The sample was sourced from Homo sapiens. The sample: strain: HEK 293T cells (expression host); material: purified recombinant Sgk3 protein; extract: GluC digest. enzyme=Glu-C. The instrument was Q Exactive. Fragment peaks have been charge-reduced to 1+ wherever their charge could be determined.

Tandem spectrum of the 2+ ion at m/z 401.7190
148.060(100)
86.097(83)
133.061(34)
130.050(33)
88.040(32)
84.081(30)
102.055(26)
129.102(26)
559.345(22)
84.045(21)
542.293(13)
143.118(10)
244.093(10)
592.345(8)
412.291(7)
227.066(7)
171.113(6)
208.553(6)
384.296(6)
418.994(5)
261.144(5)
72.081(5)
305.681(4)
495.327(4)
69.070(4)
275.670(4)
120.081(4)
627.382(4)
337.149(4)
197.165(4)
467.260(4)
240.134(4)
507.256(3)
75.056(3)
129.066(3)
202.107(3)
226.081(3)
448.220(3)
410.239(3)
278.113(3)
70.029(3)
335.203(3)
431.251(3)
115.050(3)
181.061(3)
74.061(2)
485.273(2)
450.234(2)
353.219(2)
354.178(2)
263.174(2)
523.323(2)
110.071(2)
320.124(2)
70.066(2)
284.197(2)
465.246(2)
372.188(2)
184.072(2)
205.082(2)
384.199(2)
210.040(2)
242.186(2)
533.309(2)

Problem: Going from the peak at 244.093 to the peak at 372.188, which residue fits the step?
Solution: Subtraction gives 128.095, which matches the residue mass of lysine (K) (128.095).

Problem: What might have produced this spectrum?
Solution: DQKIGIE - secure

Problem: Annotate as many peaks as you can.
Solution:
* 148.06 = y1
* 86.10 = immonium L/I
* 130.05 = y1-H2O
* 88.04 = a1
* 84.08 = immonium K-NH3
* 102.06 = immonium E
* 559.35 = y5
* 84.05 = immonium E-H2O
* 542.29 = b5
* 143.12 = internal-IG-CO
* 244.09 = b2
* 412.29 = internal-KIGI
* 227.07 = b2-NH3
* 171.11 = internal-IG
* 261.14 = y2
* 467.26 = b4-H2O
* 226.08 = b2-H2O
* 335.20 = y6-H2O++
* 431.25 = y4
* 485.27 = b4
* 354.18 = b3-H2O
* 284.20 = internal-IGI
* 372.19 = b3
* 242.19 = internal-KI

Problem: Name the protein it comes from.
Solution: 60 kDa heat shock protein, mitochondrial (HSPD1, P10809), residues 460 to 466.